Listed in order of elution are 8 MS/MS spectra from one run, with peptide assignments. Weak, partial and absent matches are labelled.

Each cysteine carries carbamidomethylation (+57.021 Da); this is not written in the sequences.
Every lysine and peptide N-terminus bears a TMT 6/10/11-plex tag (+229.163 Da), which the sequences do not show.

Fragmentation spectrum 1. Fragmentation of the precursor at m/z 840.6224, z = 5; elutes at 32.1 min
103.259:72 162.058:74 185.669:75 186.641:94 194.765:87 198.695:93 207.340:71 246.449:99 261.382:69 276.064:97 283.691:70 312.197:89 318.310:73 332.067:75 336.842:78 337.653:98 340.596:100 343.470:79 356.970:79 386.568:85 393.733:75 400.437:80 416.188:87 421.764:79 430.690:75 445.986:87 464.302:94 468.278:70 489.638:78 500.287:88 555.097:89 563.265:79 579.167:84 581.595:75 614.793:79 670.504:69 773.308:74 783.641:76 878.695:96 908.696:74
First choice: no confident match

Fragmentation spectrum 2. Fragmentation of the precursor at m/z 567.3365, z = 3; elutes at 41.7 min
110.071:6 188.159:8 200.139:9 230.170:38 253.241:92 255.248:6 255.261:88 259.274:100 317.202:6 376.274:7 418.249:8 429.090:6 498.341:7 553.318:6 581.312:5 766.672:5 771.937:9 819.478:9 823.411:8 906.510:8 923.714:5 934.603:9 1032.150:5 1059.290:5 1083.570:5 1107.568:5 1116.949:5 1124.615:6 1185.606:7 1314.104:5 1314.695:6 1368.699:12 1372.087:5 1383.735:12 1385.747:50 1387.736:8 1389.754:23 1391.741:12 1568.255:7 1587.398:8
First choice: STYGQGSGKK [85%]; else something else [15%]
Identified fragments: {"y1+": 376.27, "y5+": 934.60, "b1+": 317.20, "b2+": 418.25, "b3+": 581.31, "b6+": 823.41, "a3+": 553.32, "tag ion": 230.17}

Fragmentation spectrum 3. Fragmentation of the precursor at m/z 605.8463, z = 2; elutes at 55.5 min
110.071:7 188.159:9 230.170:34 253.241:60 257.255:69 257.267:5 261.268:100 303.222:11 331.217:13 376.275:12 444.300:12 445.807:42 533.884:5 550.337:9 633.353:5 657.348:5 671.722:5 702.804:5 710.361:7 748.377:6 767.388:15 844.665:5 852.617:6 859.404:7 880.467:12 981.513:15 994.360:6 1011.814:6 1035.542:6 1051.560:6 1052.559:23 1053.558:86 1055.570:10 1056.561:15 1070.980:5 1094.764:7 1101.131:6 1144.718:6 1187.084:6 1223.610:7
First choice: TLGCSSK [90%]
Identified fragments: {"y1+": 376.28, "y3+": 550.34, "y4+": 710.36, "y5+": 767.39, "y6+": 880.47, "b1+": 331.22, "b2+": 444.30, "b5+": 748.38, "a1+": 303.22, "tag ion": 230.17}

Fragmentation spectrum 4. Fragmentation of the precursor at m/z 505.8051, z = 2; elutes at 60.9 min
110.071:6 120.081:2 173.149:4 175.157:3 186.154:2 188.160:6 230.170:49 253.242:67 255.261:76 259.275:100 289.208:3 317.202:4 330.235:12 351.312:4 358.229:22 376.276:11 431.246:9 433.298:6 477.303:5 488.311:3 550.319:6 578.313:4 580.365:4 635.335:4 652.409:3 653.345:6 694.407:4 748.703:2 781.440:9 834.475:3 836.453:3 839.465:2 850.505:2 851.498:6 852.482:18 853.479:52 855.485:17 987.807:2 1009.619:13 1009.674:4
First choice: no reliable match

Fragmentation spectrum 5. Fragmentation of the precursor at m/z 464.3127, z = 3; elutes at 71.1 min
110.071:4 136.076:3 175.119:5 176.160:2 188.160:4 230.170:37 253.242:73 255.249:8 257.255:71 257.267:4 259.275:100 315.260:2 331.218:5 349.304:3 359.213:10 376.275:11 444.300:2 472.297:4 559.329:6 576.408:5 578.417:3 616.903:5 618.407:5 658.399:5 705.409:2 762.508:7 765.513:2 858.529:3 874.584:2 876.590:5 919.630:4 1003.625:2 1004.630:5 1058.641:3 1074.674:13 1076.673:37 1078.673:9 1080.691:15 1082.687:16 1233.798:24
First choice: none found

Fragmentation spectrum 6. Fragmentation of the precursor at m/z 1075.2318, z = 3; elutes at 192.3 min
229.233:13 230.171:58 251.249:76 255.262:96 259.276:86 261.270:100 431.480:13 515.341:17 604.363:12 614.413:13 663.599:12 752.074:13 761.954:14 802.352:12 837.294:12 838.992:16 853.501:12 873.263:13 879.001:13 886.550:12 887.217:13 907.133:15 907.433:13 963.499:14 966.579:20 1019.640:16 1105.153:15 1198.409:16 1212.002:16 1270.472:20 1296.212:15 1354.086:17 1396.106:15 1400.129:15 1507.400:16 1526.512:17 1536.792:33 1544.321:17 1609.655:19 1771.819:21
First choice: FINTEEFNDKVESMDLTTFQK [60%]; else something else [40%]
Identified fragments: {"y5+": 853.50, "y6+": 966.58, "b3+": 604.36, "b6+": 963.50, "tag ion": 230.17}

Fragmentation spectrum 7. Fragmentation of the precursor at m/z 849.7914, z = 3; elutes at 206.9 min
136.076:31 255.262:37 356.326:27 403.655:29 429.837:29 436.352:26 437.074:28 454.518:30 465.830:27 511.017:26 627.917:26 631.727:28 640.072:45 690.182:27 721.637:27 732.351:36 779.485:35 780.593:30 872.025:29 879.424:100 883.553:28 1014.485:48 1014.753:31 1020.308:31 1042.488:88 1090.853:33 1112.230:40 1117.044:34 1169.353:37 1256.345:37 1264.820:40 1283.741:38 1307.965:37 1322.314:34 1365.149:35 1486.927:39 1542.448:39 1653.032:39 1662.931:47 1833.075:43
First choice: CQDVFYIIPSTGDLYLGK [25%]; else something else [75%]
Identified fragments: {"b4+": 732.35, "b5+": 879.42, "b6+": 1042.49, "a6+": 1014.49, "immonium Y": 136.08}

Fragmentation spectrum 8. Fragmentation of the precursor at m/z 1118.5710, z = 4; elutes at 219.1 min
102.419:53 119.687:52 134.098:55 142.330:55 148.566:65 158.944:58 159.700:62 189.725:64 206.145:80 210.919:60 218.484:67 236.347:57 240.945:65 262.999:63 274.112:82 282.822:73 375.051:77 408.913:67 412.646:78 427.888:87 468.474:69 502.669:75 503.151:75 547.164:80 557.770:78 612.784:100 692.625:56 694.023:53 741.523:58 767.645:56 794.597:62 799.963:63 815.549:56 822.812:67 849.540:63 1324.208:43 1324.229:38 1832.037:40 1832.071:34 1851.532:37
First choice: no confident match

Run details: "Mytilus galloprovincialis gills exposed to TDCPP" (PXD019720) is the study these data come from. The sample was sourced from Mytilus galloprovincialis. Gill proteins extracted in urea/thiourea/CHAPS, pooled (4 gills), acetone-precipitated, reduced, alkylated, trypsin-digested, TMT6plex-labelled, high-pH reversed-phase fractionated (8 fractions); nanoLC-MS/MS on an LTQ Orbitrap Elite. Sample details: run type: fraction series; material: gills; mixed conditions: control, solvent control (acetone) and TDCPP 10 µg/L at 7 and 28 days; extract: high pH reversed-phase peptide fraction; fraction: fraction 6. For digestion, trypsin was used. What were the spectra measured on? LTQ Orbitrap Elite.